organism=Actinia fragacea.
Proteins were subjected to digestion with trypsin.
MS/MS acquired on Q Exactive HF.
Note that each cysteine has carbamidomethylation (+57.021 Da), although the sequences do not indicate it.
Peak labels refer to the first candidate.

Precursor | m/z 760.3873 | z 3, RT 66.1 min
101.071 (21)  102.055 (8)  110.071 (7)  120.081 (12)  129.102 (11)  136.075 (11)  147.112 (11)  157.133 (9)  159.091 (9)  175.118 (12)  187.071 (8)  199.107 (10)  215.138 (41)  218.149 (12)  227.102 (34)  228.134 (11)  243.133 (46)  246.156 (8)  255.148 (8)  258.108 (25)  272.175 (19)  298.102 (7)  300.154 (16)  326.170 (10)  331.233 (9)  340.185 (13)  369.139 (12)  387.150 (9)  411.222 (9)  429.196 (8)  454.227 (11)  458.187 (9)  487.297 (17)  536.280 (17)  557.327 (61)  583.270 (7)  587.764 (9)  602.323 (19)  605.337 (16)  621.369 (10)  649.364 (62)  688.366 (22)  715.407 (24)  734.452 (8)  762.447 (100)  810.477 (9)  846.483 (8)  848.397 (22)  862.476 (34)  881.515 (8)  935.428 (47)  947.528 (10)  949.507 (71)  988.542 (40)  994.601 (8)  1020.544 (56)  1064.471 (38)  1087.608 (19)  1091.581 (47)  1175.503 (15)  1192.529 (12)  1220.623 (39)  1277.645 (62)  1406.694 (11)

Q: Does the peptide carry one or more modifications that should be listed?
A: No, nothing to report.

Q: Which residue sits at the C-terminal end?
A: Lysine, written K.

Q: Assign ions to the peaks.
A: y1 +K = 147.112; y2 +A = 218.149; y3 +L = 331.233; y5 +PE = 557.327; y6 +M = 688.366; y7 +C = 848.397; y8 +S = 935.428; y9 +E = 1064.471; y10 +Q = 1192.529; b3 +ALD = 300.154; b5 +VH = 536.280; b6 +L = 649.364; b7 +I = 762.447; b9 +PE = 988.542; b10 +V = 1087.608; y1-18 = 129.102; y10-17 = 1175.503; y10-18^2 = 587.764; a2 = 157.133; a6 = 621.369; a7 = 734.452; internal-PEV = 326.170; internal-IPE = 340.185; internal-PELA = 411.222; internal-PEVQ = 454.227; internal-PEVQE = 583.270; immonium Q = 101.071; immonium E = 102.055; immonium H = 110.071

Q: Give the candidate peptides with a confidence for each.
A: ALDVHLIPEVQESCMPELAK, probability 99%